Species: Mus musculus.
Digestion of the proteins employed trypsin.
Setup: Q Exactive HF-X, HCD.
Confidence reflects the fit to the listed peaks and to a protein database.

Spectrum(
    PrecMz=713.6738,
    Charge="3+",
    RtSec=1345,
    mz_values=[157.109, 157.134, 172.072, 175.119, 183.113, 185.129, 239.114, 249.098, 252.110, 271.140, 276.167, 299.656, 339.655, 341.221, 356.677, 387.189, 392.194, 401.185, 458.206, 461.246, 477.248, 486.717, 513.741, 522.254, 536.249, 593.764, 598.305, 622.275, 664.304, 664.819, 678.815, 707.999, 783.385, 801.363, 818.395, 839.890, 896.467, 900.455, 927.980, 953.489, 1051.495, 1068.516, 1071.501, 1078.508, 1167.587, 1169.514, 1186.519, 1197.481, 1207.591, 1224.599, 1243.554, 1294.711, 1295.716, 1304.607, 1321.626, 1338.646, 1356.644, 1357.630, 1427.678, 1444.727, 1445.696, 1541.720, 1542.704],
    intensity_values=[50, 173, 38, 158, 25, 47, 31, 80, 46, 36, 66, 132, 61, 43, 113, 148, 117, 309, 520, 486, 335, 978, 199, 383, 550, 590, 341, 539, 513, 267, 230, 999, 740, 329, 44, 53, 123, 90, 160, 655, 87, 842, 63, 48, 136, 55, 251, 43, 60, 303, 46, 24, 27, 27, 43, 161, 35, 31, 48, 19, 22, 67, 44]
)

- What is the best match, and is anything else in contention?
  RSYEQHNGVDGLANHGQTR (confident, 99%)

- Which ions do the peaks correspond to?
  157.109: y1-H2O; 157.134: internal LA-CO; 172.072: internal NG; 175.119: y1; 185.129: internal LA; 252.110: internal HN; 271.140: internal NGV; 276.167: y2; 299.656: y5^2; 356.677: y6^2; 392.194: y7^2; 401.185: b6^2; 458.206: b7^2; 461.246: y4; 477.248: y9^2; 486.717: b8^2; 536.249: b4; 593.764: b10^2; 598.305: y5; 622.275: b11^2; 664.304: b5; 678.815: b12^2; 707.999: precursor-NH3^3; 783.385: y7; 801.363: b6; 839.890: b15^2; 896.467: y8; 953.489: y9; 1051.495: y10-NH3; 1068.516: y10; 1071.501: b9; 1167.587: y11; 1186.519: b10; 1207.591: y12-NH3; 1224.599: y12; 1243.554: b11; 1321.626: y13-NH3; 1338.646: y13; 1541.720: b14

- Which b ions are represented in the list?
  b4, b5, b6, b7, b8, b9, b10, b11, b12, b14 and b15.